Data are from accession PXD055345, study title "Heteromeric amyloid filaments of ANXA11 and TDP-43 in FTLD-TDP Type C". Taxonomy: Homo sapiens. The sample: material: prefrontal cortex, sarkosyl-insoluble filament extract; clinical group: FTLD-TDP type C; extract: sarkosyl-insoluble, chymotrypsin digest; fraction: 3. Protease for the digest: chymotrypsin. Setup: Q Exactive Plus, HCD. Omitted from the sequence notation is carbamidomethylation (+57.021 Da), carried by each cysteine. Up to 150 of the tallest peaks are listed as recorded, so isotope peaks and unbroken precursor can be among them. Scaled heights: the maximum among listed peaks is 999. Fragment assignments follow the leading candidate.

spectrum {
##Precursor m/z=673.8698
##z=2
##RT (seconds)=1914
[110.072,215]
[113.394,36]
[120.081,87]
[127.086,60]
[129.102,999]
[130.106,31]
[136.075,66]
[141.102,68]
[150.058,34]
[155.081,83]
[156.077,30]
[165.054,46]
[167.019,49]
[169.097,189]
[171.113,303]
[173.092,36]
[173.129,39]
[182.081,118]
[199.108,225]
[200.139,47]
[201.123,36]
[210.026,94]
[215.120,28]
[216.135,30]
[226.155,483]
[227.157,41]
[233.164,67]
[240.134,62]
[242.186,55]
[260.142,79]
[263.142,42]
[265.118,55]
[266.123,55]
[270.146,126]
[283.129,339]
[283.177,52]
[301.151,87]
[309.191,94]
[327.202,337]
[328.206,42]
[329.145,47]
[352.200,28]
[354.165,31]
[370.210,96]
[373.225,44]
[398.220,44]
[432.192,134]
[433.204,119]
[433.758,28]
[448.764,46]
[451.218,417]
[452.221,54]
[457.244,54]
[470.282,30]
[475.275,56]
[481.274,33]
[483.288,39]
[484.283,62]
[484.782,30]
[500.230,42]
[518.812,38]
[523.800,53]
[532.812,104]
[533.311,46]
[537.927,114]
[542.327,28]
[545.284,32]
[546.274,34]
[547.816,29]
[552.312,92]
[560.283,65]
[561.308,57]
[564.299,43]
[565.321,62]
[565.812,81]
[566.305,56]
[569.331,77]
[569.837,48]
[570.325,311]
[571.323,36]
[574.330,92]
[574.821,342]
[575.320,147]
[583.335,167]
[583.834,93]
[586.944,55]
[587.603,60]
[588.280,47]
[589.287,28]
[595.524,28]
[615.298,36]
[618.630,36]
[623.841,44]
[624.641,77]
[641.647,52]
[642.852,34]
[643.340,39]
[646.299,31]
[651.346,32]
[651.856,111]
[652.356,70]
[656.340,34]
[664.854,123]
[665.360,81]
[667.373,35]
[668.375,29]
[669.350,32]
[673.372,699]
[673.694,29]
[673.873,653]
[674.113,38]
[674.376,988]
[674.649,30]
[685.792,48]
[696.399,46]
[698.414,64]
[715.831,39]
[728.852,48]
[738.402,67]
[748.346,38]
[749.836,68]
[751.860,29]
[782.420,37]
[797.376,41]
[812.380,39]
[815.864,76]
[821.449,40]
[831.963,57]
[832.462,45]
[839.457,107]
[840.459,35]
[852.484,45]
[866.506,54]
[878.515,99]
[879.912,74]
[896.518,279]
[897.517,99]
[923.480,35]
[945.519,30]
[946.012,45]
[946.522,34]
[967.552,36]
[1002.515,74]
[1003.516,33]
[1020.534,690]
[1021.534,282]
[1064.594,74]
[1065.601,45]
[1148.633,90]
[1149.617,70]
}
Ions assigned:
182.081 y1 +Y
283.129 y2 +T
354.165 y3 +A
451.218 y4 +P
564.299 y5 +L
923.480 y9
1020.534 y10 +P
1148.633 y11 +K
574.821 y11++
199.108 b2 +TP
327.202 b3 +K
481.274 b5 +PG
696.399 b7 +SK
896.518 b9 +SL
448.764 b9++
1064.594 b11 +PA
532.812 b11++
583.335 b12++ +T
265.118 y2-H2O
433.204 y4-H2O
1002.515 y10-H2O
565.812 y11-H2O++
566.305 y11-NH3++
309.191 b3-H2O
878.515 b9-H2O
523.800 b11-H2O++
574.330 b12-H2O++
171.113 a2
664.854 p-H2O++
673.873 p++
127.086 int(PG-CO)
141.102 int(PA-CO)
155.081 int(PG)
169.097 int(PA)
173.092 int(AT)
173.129 int(SL-CO)
201.123 int(SL)
216.135 int(SK)
226.155 int(PK)
270.146 int(PAT)
283.177 int(KPG)
370.210 int(KPGS)
570.325 int(PGSKSL)
136.075 imm Y
227.157 int(PK) M+1
328.206 b3 M+1
452.221 y4 M+1
533.311 b11++ M+1
575.320 y11++ M+1
583.834 b12++ M+1
665.360 p-H2O++ M+1
674.376 p++ M+1
897.517 b9 M+1
1003.516 y10-H2O M+1
1021.534 y10 M+1
1065.601 b11 M+1
Best match: TPKPGSKSLPATY, probability 0.99
Modifications: none | Chemical formula: C61H99N15O19 | Calculated mass: 1345.7242 Da | Mass error: +0.7 ppm | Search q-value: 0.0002 | Protein: Regulating synaptic membrane exocytosis protein 3 (RIMS3, Q9UJD0) | Observed mass: 1345.725 Da | Order not fixed by the main ion series: T1-P2, S6-K7